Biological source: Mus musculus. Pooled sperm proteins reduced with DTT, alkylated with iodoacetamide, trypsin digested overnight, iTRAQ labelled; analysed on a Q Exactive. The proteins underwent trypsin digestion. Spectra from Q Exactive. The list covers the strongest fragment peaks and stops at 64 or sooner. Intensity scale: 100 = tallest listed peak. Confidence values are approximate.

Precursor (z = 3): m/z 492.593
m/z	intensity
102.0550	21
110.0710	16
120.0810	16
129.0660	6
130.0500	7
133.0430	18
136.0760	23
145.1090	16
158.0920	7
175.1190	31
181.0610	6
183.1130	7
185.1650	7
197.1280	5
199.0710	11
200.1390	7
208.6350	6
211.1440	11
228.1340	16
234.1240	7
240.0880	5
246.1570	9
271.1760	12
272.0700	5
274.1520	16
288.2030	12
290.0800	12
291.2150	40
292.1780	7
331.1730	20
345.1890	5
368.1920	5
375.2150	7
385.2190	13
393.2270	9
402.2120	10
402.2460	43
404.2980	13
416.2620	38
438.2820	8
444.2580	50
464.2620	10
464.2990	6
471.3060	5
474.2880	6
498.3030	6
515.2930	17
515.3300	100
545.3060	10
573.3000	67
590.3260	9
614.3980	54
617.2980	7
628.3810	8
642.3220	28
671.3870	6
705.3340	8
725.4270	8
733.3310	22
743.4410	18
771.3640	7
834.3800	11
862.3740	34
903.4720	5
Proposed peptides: {"(itraq4)-EGIEC(cam)EVINLR": 0.99}
PTMs: an iTRAQ 4-plex tag on the N-terminus and carbamidomethylation on C5
Formula: C59[13C]3H106N17[15N]O21S
Explained intensity: 67%
Bond coverage: 10 of 10
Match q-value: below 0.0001
Protein: Pyruvate dehydrogenase E1 component subunit beta, mitochondrial (Pdhb, Q9D051)
Position in protein: 259-269
Precursor neutral mass: 1474.757 Da
Order not shown by the fragments: none
Matched peaks: y4 at 515.3300 | b4 at 573.3000 | y5 at 614.3980 | b3 at 444.2580 | y3 at 402.2460 | a3 at 416.2620 | b6 at 862.3740 | y1 at 175.1190 | b5 at 733.3310 | immonium E at 102.0550 | b2 at 331.1730 | y6 at 743.4410 | immonium C(cam) at 133.0430 | b1 at 274.1520 | internal IN at 228.1340 | whole tag at 145.1090 | y3-NH3 at 385.2190 | internal EC(cam) at 290.0800 | y2 at 288.2030 | y2-NH3 at 271.1760 | a6 at 834.3800 | a4 at 545.3060 | a1 at 246.1570 | y6-H2O at 725.4270 | a5 at 705.3340 | y1-NH3 at 158.0920 | internal IN-CO at 200.1390 | y4-NH3 at 498.3030 | y7 at 903.4720 | internal EC(cam)-H2O at 272.0700